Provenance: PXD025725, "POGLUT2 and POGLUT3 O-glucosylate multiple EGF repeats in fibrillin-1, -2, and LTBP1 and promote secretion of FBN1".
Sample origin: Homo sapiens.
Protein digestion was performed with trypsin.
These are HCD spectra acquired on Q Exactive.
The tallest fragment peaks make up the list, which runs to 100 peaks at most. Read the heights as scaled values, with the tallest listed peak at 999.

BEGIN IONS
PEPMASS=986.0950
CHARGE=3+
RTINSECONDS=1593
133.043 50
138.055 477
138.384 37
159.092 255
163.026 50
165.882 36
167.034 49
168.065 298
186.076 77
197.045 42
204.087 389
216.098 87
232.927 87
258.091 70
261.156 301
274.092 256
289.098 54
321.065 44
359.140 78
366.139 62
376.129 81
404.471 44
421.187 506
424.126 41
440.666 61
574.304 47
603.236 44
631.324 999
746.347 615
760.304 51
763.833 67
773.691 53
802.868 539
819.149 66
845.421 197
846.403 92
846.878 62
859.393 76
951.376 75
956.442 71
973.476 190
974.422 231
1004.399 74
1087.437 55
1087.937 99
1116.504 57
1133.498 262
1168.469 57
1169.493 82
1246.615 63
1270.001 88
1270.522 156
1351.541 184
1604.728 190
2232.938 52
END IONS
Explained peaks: none made
First choice: unknown
Observed mass: 2955.263 Da